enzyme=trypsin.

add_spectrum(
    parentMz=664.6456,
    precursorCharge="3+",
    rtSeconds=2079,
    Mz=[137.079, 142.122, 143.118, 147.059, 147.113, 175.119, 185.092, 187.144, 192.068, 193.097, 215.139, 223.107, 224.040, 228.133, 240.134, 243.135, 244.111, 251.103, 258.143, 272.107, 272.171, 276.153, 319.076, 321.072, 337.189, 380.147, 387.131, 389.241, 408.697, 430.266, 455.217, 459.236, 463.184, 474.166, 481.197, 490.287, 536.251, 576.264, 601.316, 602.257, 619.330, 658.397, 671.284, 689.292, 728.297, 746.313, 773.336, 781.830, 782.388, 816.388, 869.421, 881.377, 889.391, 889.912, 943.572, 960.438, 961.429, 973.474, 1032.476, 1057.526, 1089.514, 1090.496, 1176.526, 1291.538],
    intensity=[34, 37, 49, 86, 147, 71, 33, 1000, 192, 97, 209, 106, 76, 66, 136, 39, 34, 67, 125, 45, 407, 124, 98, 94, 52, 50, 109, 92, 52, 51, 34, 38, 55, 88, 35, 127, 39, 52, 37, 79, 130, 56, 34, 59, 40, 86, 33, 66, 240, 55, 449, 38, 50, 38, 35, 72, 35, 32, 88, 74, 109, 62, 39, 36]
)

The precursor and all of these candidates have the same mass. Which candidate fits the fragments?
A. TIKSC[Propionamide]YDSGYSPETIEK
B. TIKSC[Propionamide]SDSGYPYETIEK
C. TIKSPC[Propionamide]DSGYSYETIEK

Which one? C, TIKSPC[Propionamide]DSGYSYETIEK. Compare the matched b and y ions: 9 for A, 10 for B and 17 for C.

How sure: 0.99
Ion assignments: 147.113 is y1, 276.153 is y2, 389.241 is y3, 490.287 is y4, 619.330 is y5, 782.388 is y6, 869.421 is y7, 1032.476 is y8, 1089.514 is y9, 1176.526 is y10, 1291.538 is y11, 781.830 is y13 2+, 889.391 is y15 2+, 215.139 is b2, 430.266 is b4, 816.388 is b7, 408.697 is b7 2+, 960.438 is b9, 258.143 is y2-H2O, 601.316 is y5-H2O, 536.251 is y9-H2O 2+, 773.336 is y13-NH3 2+, 187.144 is a2, 185.092 is internal-SP, 223.107 is internal-YS-CO, 243.135 is internal-IE, 244.111 is internal-PC[Propionamide]-CO, 251.103 is internal-YS, 272.107 is internal-PC[Propionamide], 387.131 is internal-PC[Propionamide]D, 474.166 is internal-SPC[Propionamide]D